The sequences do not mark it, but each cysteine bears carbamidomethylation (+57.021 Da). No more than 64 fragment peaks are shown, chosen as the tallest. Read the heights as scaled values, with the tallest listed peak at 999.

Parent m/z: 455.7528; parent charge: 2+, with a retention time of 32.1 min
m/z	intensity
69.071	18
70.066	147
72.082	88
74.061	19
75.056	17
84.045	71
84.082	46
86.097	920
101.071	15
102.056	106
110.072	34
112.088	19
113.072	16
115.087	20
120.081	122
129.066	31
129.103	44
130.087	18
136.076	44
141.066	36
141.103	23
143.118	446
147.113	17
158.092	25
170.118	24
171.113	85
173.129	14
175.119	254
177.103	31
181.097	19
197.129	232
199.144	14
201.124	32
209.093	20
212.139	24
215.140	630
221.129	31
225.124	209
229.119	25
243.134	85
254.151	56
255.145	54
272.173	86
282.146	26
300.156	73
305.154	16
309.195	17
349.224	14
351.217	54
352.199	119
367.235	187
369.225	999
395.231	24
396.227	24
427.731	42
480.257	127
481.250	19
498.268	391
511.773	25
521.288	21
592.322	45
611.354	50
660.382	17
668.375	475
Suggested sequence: ELGIEPPR (99%)
Elemental formula: C40H67N11O13 | Theoretical neutral mass: 909.4920 Da | Intensity explained: 78% | Observed mass: 909.491 Da | Order taken from the database: E1-L2
What each peak is: 70.07 P immonium, 84.05 E-H2O immonium, 86.10 L/I immonium, 102.06 a1, 112.09 R-NH3 immonium, 143.12 internal LG-CO, 158.09 y1-NH3, 171.11 internal LG, 175.12 y1, 215.14 a2, 225.12 b2-H2O, 243.13 b2, 255.15 y2-NH3, 272.17 y2, 282.15 b3-H2O, 300.16 b3, 351.22 y3-H2O, 352.20 y3-NH3, 369.23 y3, 395.23 b4-H2O, 480.26 y4-H2O, 498.27 y4, 611.35 y5, 668.38 y6

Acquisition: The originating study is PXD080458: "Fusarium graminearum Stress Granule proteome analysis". The sample was sourced from Fusarium graminearum. The proteins underwent trypsin digestion. Which instrument? Q Exactive.